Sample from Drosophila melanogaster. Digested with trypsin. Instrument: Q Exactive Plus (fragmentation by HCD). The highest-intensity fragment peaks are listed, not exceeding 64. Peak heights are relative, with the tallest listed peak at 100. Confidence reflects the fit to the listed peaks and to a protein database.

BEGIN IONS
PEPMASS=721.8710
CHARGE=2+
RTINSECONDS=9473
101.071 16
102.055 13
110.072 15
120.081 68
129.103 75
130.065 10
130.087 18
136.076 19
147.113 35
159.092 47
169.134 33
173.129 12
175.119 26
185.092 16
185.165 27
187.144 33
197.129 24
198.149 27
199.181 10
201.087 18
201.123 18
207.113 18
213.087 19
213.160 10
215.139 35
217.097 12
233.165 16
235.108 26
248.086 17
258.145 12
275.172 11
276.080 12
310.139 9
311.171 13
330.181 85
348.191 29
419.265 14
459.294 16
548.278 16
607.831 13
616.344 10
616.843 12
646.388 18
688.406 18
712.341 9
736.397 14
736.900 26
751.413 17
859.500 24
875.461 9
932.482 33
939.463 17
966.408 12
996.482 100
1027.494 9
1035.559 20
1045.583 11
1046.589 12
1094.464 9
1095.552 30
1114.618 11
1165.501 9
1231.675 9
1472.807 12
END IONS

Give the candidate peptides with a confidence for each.
- FSLVGGM[Oxidation]FEAIQK | near certain, 99%

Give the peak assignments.
y9 at 996.482, b3-H2O at 330.181, y1-H2O at 129.103, immonium F at 120.081, y1 at 147.113, y9-CH4SO at 932.482, y10 at 1095.552, b3 at 348.191, b2 at 235.108, a2 at 207.113, y1-NH3 at 130.087, y8 at 939.463, immonium Q at 101.071, y4 at 459.294, y10^2 at 548.278, immonium E at 102.055, b2-H2O at 217.097, y2-NH3 at 258.145, y2 at 275.172, y8-CH4SO at 875.461, y12-CH4SO at 1231.675
Probable second peptide in the scan: KLSYPVPVTEWNVTELRK (3+, m/z 720.40): y5 at 646.388, b6 at 688.406, y7 at 859.500, y8 at 1045.583, b10 at 1114.618